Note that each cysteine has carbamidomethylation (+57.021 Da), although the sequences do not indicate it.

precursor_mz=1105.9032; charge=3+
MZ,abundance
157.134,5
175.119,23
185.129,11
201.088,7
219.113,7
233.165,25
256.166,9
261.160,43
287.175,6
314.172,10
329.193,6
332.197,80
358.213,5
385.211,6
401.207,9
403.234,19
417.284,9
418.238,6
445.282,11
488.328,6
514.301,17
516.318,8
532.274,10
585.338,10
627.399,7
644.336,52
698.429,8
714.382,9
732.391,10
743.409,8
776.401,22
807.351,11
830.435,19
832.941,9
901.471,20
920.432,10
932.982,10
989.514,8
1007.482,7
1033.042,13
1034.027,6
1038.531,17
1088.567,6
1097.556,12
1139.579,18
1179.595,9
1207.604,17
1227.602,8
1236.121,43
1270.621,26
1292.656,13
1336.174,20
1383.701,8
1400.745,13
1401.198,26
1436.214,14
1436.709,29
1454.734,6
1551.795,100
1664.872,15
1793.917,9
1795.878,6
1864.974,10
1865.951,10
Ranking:
#1 LFALAESLGGYESLAELPAIMTHASVPEKDR, probability 99%
Monoisotopic mass: 3314.6857 Da
Precursor mass error: +0.6 ppm
Explained intensity: 80%
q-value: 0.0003
Fragment assignments: internal AL-28 at 157.134 | y1 at 175.119 | internal AL at 185.129 | internal AE at 201.088 | internal FA at 219.113 | a2 at 233.165 | internal ALA at 256.166 | b2 at 261.160 | internal LAE at 314.172 | b3 at 332.197 | internal ALAE at 385.211 | internal FALA at 403.234 | a4 at 417.284 | y3 at 418.238 | b4 at 445.282 | b5 at 516.318 | y5 at 644.336 | b7-18 at 714.382 | b7 at 732.391 | y6 at 743.409 | y14^2 at 776.401 | y7 at 830.435 | y15^2 at 832.941 | y8 at 901.471 | y17^2 at 932.982 | y19^2 at 1033.042 | y9 at 1038.531 | y20^2 at 1097.556 | y10 at 1139.579 | y22^2 at 1207.604 | y23-17^2 at 1227.602 | y23^2 at 1236.121 | y11 at 1270.621 | y24^2 at 1292.656 | y25^2 at 1336.174 | y12 at 1383.701 | y27^2 at 1436.214 | y27^2+i at 1436.709 | y13 at 1454.734 | y14 at 1551.795 | y15 at 1664.872 | y16 at 1793.917

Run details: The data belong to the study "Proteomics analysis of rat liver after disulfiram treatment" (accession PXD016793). The material is from Rattus norvegicus. Recorded for this sample: strain: Sprague-Dawley; material: liver; treatment: disulfiram; dose: 100 mg/kg body weight; medium: standard diet; time: 12 weeks. The peptides result from digestion with trypsin. The measurements used Q Exactive as the mass spectrometer and HCD for fragmentation.